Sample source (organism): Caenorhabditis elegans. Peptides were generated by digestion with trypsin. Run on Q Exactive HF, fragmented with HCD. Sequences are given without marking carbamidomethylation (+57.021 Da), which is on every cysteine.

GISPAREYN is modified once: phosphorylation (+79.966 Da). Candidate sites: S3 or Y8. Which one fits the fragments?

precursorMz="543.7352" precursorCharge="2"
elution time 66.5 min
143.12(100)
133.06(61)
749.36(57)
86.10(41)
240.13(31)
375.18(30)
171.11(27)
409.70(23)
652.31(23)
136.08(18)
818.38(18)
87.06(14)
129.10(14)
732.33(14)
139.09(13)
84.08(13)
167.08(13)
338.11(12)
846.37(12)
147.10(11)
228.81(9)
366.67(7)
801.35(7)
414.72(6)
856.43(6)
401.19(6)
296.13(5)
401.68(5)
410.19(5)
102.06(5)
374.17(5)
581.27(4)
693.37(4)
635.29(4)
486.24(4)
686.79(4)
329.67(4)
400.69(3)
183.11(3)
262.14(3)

The modification sits at S3, so the peptide is GIS(ph)PAREYN. y6++ at 375.18, y5 at 652.31 and y6 at 749.36: consistent with S3, not with Y8.

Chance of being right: 99%
Ions assigned: 133.06 y1, 296.13 y2, 581.27 y4, 652.31 y5, 749.36 y6, 375.18 y6++, 171.11 b2, 338.11 b3, 732.33 y6-NH3, 366.67 y6-NH3++, 818.38 y7-H3PO4, 409.70 y7-H3PO4++, 240.13 b3-H3PO4, 693.37 b7-H3PO4, 856.43 b8-H3PO4, 143.12 a2, 86.10 imm. L/I, 87.06 imm. N, 102.06 imm. E, 136.08 imm. Y